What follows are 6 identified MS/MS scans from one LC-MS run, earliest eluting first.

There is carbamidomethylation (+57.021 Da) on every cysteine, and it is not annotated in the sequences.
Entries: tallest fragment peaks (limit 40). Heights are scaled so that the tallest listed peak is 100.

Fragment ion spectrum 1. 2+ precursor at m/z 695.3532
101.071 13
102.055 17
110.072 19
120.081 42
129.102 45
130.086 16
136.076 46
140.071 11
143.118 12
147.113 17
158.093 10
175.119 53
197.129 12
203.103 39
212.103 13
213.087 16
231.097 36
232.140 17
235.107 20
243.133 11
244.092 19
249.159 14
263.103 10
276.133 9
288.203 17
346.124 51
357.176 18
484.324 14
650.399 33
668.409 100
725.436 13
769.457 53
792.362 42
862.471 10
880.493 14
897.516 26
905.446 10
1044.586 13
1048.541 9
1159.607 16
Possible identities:
1. TEDFQTPSPVLR | near certain, 99%
Mass error: -1.3 ppm
Share of listed intensity explained: 64%
Bonds covered: 8 of 11
Observed mass: 1388.692 Da
Order not fixed by the main ion series: T1-E2, P7-S8, P9-V10
Fragment ions:
175.119: y1 +R
288.203: y2 +L
484.324: y4 +PV
668.409: y6 +PS
769.457: y7 +T
897.516: y8 +Q
1044.586: y9 +F
1159.607: y10 +D
231.097: b2 +TE
346.124: b3 +D
158.093: y1-NH3
650.399: y6-H2O
880.493: y8-NH3
213.087: b2-H2O
203.103: a2
197.129: internal-PV
235.107: internal-DF-CO
263.103: internal-DF
276.133: internal-FQ
101.071: imm. Q
102.055: imm. E
120.081: imm. F

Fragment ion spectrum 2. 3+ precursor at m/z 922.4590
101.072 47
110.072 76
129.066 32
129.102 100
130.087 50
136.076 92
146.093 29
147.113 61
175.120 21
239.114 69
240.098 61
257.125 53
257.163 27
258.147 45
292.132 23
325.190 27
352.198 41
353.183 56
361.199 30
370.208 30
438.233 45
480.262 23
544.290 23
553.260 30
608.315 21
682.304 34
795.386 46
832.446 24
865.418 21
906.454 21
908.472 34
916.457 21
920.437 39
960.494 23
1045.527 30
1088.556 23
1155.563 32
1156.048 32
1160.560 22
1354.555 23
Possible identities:
1. QQILTHQQQLEEQDHLLEDYQK as its M+1 isotope | very likely, 90%
Share of listed intensity explained: 82%
Bonds covered: 11 of 21
Observed mass: 2764.355 Da (M+1 peak)
Order not fixed by the main ion series: L4-H6, Q7-Q13, Y20-Q21
Fragment ions:
147.113: y1 +K
438.233: y3 +YQ
553.260: y4 +D
682.304: y5 +E
795.386: y6 +L
908.472: y7 +L
1045.527: y8 +H
1160.560: y9 +D
257.125: b2 +QQ
370.208: b3 +I
361.199: b6++ +LTH
129.102: y1-H2O
130.087: y1-NH3
257.163: y2-H2O
258.147: y2-NH3
239.114: b2-H2O
240.098: b2-NH3
352.198: b3-H2O
353.183: b3-NH3
960.494: b8-NH3
480.262: b8-H2O++
1088.556: b9-NH3
544.290: b9-H2O++
920.437: b15-NH3++
1155.563: b19-NH3++
101.072: a1
916.457: parent-NH3+++
110.072: imm. H
136.076: imm. Y

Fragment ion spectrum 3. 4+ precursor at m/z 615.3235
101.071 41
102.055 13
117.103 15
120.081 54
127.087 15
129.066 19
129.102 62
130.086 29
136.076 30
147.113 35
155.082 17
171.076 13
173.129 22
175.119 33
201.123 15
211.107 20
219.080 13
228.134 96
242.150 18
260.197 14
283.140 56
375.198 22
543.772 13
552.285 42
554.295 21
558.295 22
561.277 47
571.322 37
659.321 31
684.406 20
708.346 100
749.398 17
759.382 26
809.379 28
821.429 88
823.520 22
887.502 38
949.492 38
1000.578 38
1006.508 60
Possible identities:
1. KQISNLQQSISDAEQRGENALK as its M+1 isotope | very likely, 90%
Share of listed intensity explained: 30%
Bonds covered: 7 of 21
Observed mass: 2457.265 Da (M+1 peak)
Order not fixed by the main ion series: K1-N5, S9-I10, S11-D12, A13-A20
Fragment ions:
147.113: y1 +K
260.197: y2 +L
558.295: y10++
659.321: y12++ +SD
759.382: y14++ +SI
571.322: b5
684.406: b6 +L
129.102: y1-H2O
130.086: y1-NH3
120.081: b2-H2O++
554.295: b5-NH3
101.071: imm. Q
102.055: imm. E

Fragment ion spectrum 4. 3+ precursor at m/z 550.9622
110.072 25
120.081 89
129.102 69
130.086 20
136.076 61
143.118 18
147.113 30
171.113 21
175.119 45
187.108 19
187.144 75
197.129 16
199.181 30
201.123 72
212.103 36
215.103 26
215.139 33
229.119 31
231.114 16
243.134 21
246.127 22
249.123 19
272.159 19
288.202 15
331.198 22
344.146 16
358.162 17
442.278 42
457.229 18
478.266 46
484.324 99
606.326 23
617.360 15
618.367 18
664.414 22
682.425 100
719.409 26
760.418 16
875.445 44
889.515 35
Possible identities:
1. VDIEVDSPNPTPVLR | very likely, 90%
Mass error: +1.4 ppm
Share of listed intensity explained: 29%
Bonds covered: 6 of 14
Observed mass: 1649.865 Da
Order not fixed by the main ion series: V1-D2, I3-E4, V5-N9, P10-T11, P12-V13
Fragment ions:
175.119: y1 +R
288.202: y2 +L
484.324: y4 +PV
682.425: y6 +PT
215.103: b2 +VD
457.229: b4 +IE
664.414: y6-H2O
187.108: a2
344.146: internal-EVD
358.162: internal-DIE
606.326: internal-PNPTPV

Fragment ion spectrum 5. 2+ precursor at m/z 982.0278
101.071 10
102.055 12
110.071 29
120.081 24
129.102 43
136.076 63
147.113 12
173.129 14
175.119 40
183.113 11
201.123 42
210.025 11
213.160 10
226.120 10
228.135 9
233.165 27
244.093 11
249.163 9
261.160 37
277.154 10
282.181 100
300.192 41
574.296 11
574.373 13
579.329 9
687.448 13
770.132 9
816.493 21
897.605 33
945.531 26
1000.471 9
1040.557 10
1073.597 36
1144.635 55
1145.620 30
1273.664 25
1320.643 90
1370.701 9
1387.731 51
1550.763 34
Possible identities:
1. LSVLYNEAQEELSALRK | near certain, 99%
Mass error: -0.6 ppm
Share of listed intensity explained: 63%
Bonds covered: 12 of 16
Observed mass: 1962.041 Da
Order not fixed by the main ion series: L1-S2, S13-R16
Fragment ions:
147.113: y1 +K
574.373: y5
687.448: y6 +L
816.493: y7 +E
945.531: y8 +E
1073.597: y9 +Q
1144.635: y10 +A
1273.664: y11 +E
1387.731: y12 +N
1550.763: y13 +Y
201.123: b2 +LS
300.192: b3 +V
129.102: y1-H2O
1370.701: y12-NH3
183.113: b2-H2O
282.181: b3-H2O
173.129: a2
213.160: internal-VL
244.093: internal-NE
277.154: internal-LY
101.071: imm. Q
102.055: imm. E
136.076: imm. Y

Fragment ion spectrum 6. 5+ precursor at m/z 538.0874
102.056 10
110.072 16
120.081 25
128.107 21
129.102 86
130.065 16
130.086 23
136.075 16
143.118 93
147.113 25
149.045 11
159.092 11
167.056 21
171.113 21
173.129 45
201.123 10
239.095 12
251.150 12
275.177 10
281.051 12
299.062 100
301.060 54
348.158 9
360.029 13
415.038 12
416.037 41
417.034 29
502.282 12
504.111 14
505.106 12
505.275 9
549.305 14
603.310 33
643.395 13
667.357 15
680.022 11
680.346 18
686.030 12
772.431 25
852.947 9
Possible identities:
1. AVM(+15.99)SLLHTLEELKSDLSRPTSSQK | very likely, 90%
Mass error: -0.0 ppm
Share of listed intensity explained: 38%
Bonds covered: 7 of 23
Observed mass: 2685.401 Da
Order not fixed by the main ion series: A1-V2, M3-L6, H7-L9, E10-L12, S14-D15, L16-Q23
Fragment ions:
147.113: y1 +K
502.282: y9++
603.310: y11++ +SD
667.357: y12++ +K
852.947: y15++ +EEL
686.030: y18+++ +HTL
171.113: b2 +AV
129.102: y1-H2O
130.086: y1-NH3
143.118: a2
348.158: internal-M(+15.99)SL
102.056: imm. E
110.072: imm. H

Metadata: The origin of the sample is Homo sapiens. The study identifies the protein content of purified human centrosomes. Two independently prepared centrosome fractions were analysed by nanoLC-MS/MS and their protein contents compared. Centrosomes purified from human material in two independent preparations; proteins analysed by nanoLC-MS/MS on a Q Exactive. Recorded for this sample: material: purified centrosomes; extract: centrosome fraction; method: nanoLC-MS/MS, Q Exactive. The peptides result from digestion with trypsin. Which fragmentation method? HCD.